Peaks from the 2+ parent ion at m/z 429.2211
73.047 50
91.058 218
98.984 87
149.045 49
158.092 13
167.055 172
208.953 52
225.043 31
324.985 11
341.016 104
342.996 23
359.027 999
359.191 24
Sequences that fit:
* NAVVDPDK 60%
Observed mass: 856.428 Da
Fragment ions: 359.191 y3; 158.092 a2

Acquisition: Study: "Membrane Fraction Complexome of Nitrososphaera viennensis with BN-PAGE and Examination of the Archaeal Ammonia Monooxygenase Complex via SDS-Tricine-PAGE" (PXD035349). The origin of the sample is Nitrososphaera viennensis EN76. Membrane fractions were isolated by ultracentrifugation, solubilised with DDM and separated by 3-12% BN-PAGE or 15% SDS-Tricine-PAGE. Gel bands were reduced, alkylated and digested with trypsin, chymotrypsin or GluC, then desalted on C18 StageTips. Analysis by nanoLC-MS/MS on a Q Exactive HF-X with HCD. Sample conditions: strain: EN76; material: membrane fraction; medium: freshwater medium with ammonium chloride and pyruvate; setting: continuous bioreactor culture; extract: n-dodecyl-beta-D-maltoside solubilised membrane proteins, gel bands. The protease here was trypsin. Charge deconvolution was applied to those fragments whose charge was readable.